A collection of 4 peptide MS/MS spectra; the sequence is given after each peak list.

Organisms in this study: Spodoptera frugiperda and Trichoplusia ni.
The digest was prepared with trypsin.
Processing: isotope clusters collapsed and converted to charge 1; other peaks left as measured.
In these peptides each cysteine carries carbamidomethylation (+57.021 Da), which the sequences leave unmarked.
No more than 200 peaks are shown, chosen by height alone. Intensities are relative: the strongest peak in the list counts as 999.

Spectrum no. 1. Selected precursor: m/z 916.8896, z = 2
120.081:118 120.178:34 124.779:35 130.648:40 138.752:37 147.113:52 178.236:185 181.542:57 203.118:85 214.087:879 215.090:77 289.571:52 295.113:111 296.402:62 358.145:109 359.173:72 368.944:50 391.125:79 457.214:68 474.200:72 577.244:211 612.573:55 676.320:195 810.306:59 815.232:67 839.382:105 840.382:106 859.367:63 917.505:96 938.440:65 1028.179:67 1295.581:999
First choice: FM(+15.99)QDPMEVYVDDEAK (almost certain, 99%)
Formula: C79H117N17O29S2
Monoisotopic mass: 1831.7645 Da
Share of listed intensity explained: 54%
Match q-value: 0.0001
Marked peaks: 147.113 is y1, 577.244 is y5, 676.320 is y6, 839.382 is y7, 938.440 is y8, 1295.581 is y11, 295.113 is b2, 359.173 is b3-CH4SO, 474.200 is b4-CH4SO, 358.145 is PME internal, 391.125 is M(+15.99)QD internal, 457.214 is PMEV internal, 120.081 is Imm-F, 840.382 is y7 iso1

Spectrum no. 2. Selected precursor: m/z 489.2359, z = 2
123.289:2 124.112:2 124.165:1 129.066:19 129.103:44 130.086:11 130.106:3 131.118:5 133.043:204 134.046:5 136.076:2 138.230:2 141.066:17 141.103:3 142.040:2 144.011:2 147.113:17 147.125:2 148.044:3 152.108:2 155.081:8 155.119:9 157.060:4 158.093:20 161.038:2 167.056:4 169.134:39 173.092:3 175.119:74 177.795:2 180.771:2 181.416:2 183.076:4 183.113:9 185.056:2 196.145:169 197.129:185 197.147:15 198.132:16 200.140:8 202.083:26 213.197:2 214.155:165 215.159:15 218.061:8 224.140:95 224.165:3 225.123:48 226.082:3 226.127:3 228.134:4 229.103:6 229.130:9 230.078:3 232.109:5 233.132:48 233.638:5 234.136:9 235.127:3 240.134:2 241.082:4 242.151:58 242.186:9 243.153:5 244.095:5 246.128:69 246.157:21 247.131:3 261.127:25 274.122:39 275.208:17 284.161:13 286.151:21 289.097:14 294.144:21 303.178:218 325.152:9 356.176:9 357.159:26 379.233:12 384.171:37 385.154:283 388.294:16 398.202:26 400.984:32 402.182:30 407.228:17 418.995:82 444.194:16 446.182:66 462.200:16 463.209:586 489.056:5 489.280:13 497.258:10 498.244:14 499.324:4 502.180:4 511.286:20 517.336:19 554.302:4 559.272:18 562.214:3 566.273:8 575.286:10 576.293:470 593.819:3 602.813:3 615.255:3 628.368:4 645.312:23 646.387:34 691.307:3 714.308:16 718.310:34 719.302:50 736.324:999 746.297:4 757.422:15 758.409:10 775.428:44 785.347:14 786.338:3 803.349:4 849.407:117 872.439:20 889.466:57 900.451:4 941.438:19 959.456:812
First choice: QLCLCGAR (almost certain, 99%)
Formula: C38H68N14O12S2
Monoisotopic mass: 976.4583 Da
Share of listed intensity explained: 63%
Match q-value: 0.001
Marked peaks: 175.119 is y1, 246.157 is y2, 303.178 is y3, 463.209 is y4, 232.109 is y4^2, 576.293 is y5, 736.324 is y6, 849.407 is y7, 242.151 is b2, 402.182 is b3, 803.349 is b7, 158.093 is y1-NH3, 229.130 is y2-NH3, 286.151 is y3-NH3, 446.182 is y4-NH3, 559.272 is y5-NH3, 719.302 is y6-NH3, 224.140 is b2-H2O, 225.123 is b2-NH3, 384.171 is b3-H2O, 385.154 is b3-NH3, 497.258 is b4-H2O, 498.244 is b4-NH3, 714.308 is b6-H2O, 785.347 is b7-H2O, 214.155 is a2, 129.066 is GA internal, 218.061 is CG internal, 246.128 is LC-CO internal, 274.122 is LC internal, 289.097 is CGA internal, 133.043 is Imm-C(cam), 134.046 is Imm-C(cam) iso1, 215.159 is a2 iso1, 226.127 is b2-NH3 iso1, 243.153 is b2 iso1, 247.131 is LC-CO internal iso1

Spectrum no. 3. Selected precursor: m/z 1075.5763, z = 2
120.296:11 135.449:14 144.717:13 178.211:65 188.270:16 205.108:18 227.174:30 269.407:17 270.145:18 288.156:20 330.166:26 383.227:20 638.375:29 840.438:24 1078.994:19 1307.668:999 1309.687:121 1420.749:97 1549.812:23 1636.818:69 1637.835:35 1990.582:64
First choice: LLSSLSEIPELQSDNVHIR (highly likely, 90%)
Formula: C93H156N26O32
Monoisotopic mass: 2149.1379 Da
Share of listed intensity explained: 80%
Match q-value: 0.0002
Marked peaks: 638.375 is y5, 840.438 is y7, 1307.668 is y11, 1420.749 is y12, 1549.812 is y13, 1636.818 is y14, 227.174 is b2, 383.227 is b4-H2O, 270.145 is LSS-H2O internal, 288.156 is LSS internal, 330.166 is LSE internal, 1637.835 is y14 iso1

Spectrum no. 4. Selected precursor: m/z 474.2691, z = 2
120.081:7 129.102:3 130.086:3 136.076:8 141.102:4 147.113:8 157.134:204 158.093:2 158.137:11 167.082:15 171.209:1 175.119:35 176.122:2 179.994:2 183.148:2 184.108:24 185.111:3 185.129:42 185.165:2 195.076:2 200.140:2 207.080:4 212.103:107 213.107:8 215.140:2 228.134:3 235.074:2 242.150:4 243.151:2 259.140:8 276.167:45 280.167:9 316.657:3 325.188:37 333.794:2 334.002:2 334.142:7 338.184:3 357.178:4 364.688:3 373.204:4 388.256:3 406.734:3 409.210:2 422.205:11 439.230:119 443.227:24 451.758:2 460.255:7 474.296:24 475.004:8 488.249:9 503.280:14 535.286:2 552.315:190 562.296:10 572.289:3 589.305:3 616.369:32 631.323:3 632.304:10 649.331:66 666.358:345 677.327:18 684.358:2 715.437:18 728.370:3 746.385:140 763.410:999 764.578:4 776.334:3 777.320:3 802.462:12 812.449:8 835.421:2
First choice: ALPNLYTR (almost certain, 99%)
Formula: C43H70N12O12
Monoisotopic mass: 946.5236 Da
Share of listed intensity explained: 88%
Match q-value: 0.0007
Marked peaks: 175.119 is y1, 276.167 is y2, 439.230 is y3, 552.315 is y4, 666.358 is y5, 763.410 is y6, 185.129 is b2, 158.093 is y1-NH3, 259.140 is y2-NH3, 422.205 is y3-NH3, 535.286 is y4-NH3, 649.331 is y5-NH3, 746.385 is y6-NH3, 373.204 is y6-H2O^2, 157.134 is a2, 184.108 is PN-CO internal, 200.140 is NL-CO internal, 212.103 is PN internal, 228.134 is NL internal, 325.188 is LPN internal, 488.249 is PNLY internal, 136.076 is Imm-Y, 158.137 is a2 iso1, 176.122 is y1 iso1, 185.111 is PN-CO internal iso1, 213.107 is PN internal iso1